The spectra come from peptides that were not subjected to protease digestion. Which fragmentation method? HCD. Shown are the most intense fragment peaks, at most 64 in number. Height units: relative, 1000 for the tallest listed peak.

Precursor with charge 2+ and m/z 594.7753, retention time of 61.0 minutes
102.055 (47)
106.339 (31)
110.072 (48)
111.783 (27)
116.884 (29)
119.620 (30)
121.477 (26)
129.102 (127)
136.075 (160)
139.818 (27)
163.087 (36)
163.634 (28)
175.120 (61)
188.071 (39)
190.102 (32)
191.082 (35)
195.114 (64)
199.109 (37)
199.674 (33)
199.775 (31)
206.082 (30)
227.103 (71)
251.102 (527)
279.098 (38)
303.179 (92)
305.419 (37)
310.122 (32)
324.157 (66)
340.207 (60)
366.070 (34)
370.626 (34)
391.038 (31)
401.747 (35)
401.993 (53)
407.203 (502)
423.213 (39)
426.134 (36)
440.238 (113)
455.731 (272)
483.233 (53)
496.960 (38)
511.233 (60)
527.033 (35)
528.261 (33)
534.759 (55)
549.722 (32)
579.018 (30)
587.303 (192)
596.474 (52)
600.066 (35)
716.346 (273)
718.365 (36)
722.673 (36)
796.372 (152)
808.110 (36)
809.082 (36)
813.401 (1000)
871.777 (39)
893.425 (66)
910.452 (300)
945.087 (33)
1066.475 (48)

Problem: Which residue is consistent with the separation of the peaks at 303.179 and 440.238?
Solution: Taking the difference yields 137.059, in agreement with histidine (H), residue mass 137.059.

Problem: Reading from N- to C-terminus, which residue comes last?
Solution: Arginine [R].

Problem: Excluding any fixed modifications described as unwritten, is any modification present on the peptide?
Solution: None to report.

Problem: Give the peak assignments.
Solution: y(1) 175.120, y(2) 303.179, y(3) 440.238, y(4) 587.303, y(5) 716.346, y(6) 813.401, y(6)++ 407.203, y(7) 910.452, y(7)++ 455.731, b(2) 279.098, y(3)-NH3 423.213, y(6)-NH3 796.372, y(7)-NH3 893.425, y(8)-H2O++ 528.261, a(2) 251.102, PP internal 195.114, PE-CO internal 199.109, PE internal 227.103, PPE internal 324.157, PEFH internal 511.233, Imm-E 102.055, Imm-H 110.072, Imm-Y 136.075

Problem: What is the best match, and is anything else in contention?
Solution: DYPPEFHQR
Chance of being right: 0.99

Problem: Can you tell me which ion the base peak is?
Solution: The peak at m/z 813.401 is assigned to y(6), which represents the last 6 residues (PEFHQR), charge 1+.